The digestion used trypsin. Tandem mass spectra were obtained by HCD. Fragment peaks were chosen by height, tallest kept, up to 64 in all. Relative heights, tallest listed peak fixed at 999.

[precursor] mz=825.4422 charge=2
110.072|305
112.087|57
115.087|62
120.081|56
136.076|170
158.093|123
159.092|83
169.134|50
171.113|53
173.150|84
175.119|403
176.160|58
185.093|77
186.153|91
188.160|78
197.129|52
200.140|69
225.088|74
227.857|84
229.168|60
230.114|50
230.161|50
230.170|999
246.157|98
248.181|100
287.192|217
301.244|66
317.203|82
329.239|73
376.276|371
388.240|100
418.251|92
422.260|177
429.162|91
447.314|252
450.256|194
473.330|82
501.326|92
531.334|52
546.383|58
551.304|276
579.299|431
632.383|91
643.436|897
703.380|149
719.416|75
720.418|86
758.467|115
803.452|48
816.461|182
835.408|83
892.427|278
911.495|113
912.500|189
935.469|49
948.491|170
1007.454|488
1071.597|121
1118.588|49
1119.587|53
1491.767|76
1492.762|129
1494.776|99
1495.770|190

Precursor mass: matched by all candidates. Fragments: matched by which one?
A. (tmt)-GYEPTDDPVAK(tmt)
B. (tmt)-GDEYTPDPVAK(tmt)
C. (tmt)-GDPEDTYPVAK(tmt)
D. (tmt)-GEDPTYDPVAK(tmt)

(A)
How many b and y ions does each candidate match? 11 for A, 8 for B, 6 for C and 8 for D.

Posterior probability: 99%
Peak identities:
- y1 +K(tmt), 376.28
- y2 +A, 447.31
- y3 +V, 546.38
- y4 +P, 643.44
- y5 +D, 758.47
- y8 +PTD, 1071.60
- b1 +(tmt)-G, 287.19
- b2 +Y, 450.26
- b3 +E, 579.30
- b6 +PTD, 892.43
- b7 +D, 1007.45
- a2, 422.26
- a3, 551.30
- int PV-CO, 169.13
- int VA, 171.11
- int PV, 197.13
- int PTDD, 429.16
- imm Y, 136.08
- tag ion, 230.17